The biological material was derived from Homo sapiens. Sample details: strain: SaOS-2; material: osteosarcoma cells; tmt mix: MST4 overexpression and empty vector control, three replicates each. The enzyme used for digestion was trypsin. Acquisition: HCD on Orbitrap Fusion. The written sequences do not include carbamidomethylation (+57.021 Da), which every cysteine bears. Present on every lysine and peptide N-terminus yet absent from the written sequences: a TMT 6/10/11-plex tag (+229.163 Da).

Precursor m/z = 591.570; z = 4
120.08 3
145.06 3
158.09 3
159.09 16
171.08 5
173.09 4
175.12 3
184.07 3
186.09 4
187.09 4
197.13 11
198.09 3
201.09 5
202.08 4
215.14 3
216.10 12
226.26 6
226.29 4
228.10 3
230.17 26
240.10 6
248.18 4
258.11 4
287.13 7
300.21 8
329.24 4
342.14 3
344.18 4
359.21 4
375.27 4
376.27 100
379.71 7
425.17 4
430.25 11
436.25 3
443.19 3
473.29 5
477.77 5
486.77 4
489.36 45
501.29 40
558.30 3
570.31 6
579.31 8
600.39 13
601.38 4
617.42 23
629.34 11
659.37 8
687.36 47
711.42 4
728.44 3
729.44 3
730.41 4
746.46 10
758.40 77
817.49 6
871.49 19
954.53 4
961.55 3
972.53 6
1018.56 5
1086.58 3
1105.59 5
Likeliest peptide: EAAWAITNATSGGSAEQIK
ID confidence: 99%
PTMs: only the fixed ones
Molecular formula: C97[13C]8H169N25[15N]2O34
Calculated monoisotopic mass: 2362.2534 Da
Share of listed intensity explained: 81%
Cleavages seen: 14 of 18
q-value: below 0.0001
Source protein: Importin subunit alpha-5 (KPNA1, P52294)
Position in protein: 399-417
Taxon: Homo sapiens
Observed mass: 2362.251 Da
Stretches of unproven order: A9-G12, G13-S14
Matched peaks: 145.06 = int. SG, 158.09 = int. NA-CO, 159.09 = W immonium, 173.09 = int. AT, 184.07 = int. SGG-H2O, 186.09 = int. NA, 197.13 = int. IT-H2O, 198.09 = int. TN-H2O, 201.09 = int. AE, 202.08 = int. SGG, 215.14 = int. IT, 216.10 = int. TN, 230.17 = tag ion, 240.10 = int. EQ-H2O, 258.11 = int. EQ, 287.13 = int. TNA, 359.21 = b1, 376.27 = y1, 430.25 = b2, 473.29 = a3, 489.36 = y2, 501.29 = b3, 600.39 = y3-NH3, 617.42 = y3, 659.37 = a4, 687.36 = b4, 728.44 = y4-H2O, 729.44 = y4-NH3, 730.41 = a5, 746.46 = y4, 758.40 = b5, 817.49 = y5, 871.49 = b6, 954.53 = b7-H2O, 961.55 = y7, 972.53 = b7, 1086.58 = b8